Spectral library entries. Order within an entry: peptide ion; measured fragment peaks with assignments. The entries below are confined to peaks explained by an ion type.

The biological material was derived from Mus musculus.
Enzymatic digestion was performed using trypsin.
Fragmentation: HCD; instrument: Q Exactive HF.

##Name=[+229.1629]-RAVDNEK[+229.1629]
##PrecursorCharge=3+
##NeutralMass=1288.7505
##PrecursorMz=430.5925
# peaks
{193.639, 19} (b1^2+)
{229.158, 9} (b2^2+)
{230.170, 100} (cleaved tag)
{336.206, 55} (b4^2+)
{376.275, 68} (y1)
{386.271, 8} (b1)
{393.227, 5} (b5^2+)
{440.282, 83} (b2-17)
{457.749, 5} (b6^2+)
{487.308, 12} (y2-18)
{505.319, 29} (y2)
{539.350, 32} (b3-17)
{556.377, 11} (b3)
{602.335, 15} (y3-17)
{619.362, 39} (y3)
{654.378, 39} (b4-17)
{671.404, 24} (b4)
{717.362, 11} (y4-17)
{734.388, 12} (y4)
{768.422, 12} (b5-17)
{785.446, 7} (b5)
{886.495, 8} (a6)
{914.488, 5} (b6)
//
Probability: 99%

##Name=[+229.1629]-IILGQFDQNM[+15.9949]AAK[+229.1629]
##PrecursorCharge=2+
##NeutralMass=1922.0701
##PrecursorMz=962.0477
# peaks
{230.171, 100} (cleaved tag)
{315.259, 44} (a1)
{343.254, 54} (b1)
{376.275, 38} (y1)
{428.344, 4} (a2)
{447.313, 20} (y2)
{456.339, 26} (b2)
{518.351, 20} (y3)
{569.422, 24} (b3)
{601.387, 5} (y4-64)
{626.443, 5} (b4)
{715.430, 18} (y5-64)
{726.507, 4} (a5)
{754.503, 9} (b5)
{843.488, 5} (y6-64)
{901.568, 5} (b6)
{1016.596, 17} (b7)
{1105.586, 7} (y8-64)
//
Probability: 99%

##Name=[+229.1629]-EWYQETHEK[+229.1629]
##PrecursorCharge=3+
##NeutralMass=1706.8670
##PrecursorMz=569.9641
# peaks
{136.076, 52} (Y immonium)
{159.092, 21} (W immonium)
{211.119, 4} (int TH-28)
{221.104, 4} (int TH-18)
{230.170, 68} (cleaved tag)
{239.114, 24} (int TH)
{240.098, 4} (int QE-18)
{249.098, 4} (int HE-18)
{258.109, 4} (int QE)
{267.109, 11} (int HE)
{292.130, 4} (int YQ)
{321.692, 6} (y3^2+)
{322.155, 4} (int WY-28)
{331.218, 22} (a1)
{350.148, 4} (int WY)
{359.212, 70} (b1)
{368.157, 5} (int ETH)
{376.275, 73} (y1)
{487.308, 12} (y2-18)
{492.254, 2} (y6-17^2+)
{505.319, 100} (y2)
{517.298, 22} (a2)
{545.292, 85} (b2)
{642.378, 29} (y3)
{680.361, 23} (a3)
{708.356, 57} (b3)
{743.426, 16} (y4)
{808.420, 14} (a4)
{836.414, 31} (b4)
{854.457, 4} (y5-18)
{872.469, 5} (y5)
{937.461, 7} (a5)
{965.457, 17} (b5)
{1000.526, 4} (y6)
{1048.494, 4} (b6-18)
{1066.503, 7} (b6)
//
Probability: 99%